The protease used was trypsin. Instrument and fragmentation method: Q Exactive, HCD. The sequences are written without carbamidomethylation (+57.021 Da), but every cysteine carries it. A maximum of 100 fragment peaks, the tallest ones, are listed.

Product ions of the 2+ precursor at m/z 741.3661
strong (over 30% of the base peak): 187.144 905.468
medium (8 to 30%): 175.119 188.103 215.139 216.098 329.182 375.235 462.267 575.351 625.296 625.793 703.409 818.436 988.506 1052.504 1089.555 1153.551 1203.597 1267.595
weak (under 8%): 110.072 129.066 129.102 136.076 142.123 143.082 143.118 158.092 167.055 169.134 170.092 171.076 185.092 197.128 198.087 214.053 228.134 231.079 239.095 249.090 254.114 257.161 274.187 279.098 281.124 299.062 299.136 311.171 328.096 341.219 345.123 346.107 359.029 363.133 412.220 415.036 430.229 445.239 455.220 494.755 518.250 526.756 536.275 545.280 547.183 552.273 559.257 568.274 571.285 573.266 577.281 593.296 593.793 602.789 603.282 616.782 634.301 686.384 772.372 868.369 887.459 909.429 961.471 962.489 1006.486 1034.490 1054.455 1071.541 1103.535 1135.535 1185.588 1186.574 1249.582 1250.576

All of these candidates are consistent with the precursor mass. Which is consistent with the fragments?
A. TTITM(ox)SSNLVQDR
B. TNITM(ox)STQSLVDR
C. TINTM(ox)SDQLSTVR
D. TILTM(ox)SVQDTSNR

Best fit: C
In terms of matched b and y ions, the counts are 1 for A, 10 for B, 17 for C and 4 for D.

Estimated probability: 0.99
Interpreted peaks:
| m/z | ion |
|---|---|
| 175.119 | y1 |
| 274.187 | y2 |
| 375.235 | y3 |
| 462.267 | y4 |
| 575.351 | y5 |
| 703.409 | y6 |
| 818.436 | y7 |
| 905.468 | y8 |
| 1052.504 | y9 |
| 526.756 | y9++ |
| 1153.551 | y10 |
| 577.281 | y10++ |
| 1267.595 | y11 |
| 634.301 | y11++ |
| 215.139 | b2 |
| 329.182 | b3 |
| 430.229 | b4 |
| 158.092 | y1-NH3 |
| 257.161 | y2-NH3 |
| 445.239 | y4-NH3 |
| 686.384 | y6-NH3 |
| 887.459 | y8-H2O |
| 988.506 | y9-CH4SO |
| 1034.490 | y9-H2O |
| 494.755 | y9-CH4SO++ |
| 1089.555 | y10-CH4SO |
| 1135.535 | y10-H2O |
| 545.280 | y10-CH4SO++ |
| 568.274 | y10-H2O++ |
| 1203.597 | y11-CH4SO |
| 1249.582 | y11-H2O |
| 1250.576 | y11-NH3 |
| 625.296 | y11-H2O++ |
| 625.793 | y11-NH3++ |
| 197.128 | b2-H2O |
| 311.171 | b3-H2O |
| 412.220 | b4-H2O |
| 559.257 | b5-H2O |
| 187.144 | a2 |
| 188.103 | internal NT-CO |
| 198.087 | internal NT-H2O |
| 216.098 | internal NT |
| 228.134 | internal IN |
| 231.079 | internal TM(ox)-H2O |
| 249.090 | internal TM(ox) |
| 345.123 | internal NTM(ox)-H2O |
| 363.133 | internal NTM(ox) |